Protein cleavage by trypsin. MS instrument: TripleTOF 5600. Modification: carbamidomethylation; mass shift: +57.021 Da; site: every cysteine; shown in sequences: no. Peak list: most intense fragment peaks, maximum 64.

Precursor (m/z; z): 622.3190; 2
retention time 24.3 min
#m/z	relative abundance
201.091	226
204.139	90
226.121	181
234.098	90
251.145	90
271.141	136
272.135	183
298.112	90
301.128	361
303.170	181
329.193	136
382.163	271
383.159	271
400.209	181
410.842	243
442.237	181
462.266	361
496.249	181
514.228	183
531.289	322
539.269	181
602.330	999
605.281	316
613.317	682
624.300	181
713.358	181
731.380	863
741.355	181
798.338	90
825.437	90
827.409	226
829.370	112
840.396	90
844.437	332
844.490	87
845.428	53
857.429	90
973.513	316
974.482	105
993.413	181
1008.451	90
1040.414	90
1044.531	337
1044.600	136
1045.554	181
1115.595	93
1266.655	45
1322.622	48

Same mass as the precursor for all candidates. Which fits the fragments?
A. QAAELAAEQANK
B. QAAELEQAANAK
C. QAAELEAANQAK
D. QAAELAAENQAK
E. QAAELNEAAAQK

Best fit: C
Matches among the b and y ions: 5 for A, 6 for B, 8 for C, 5 for D and 5 for E.

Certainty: firm
Assignments:
* 271.14 = b3
* 383.16 = b4-NH3
* 496.25 = b5-NH3
* 531.29 = y5
* 602.33 = y6
* 613.32 = precursor-H2O 2+
* 624.30 = b6-H2O
* 713.36 = b7
* 731.38 = y7
* 827.41 = y8-NH3
* 844.44 = y8
* 973.51 = y9
* 1044.53 = y10
* 1115.60 = y11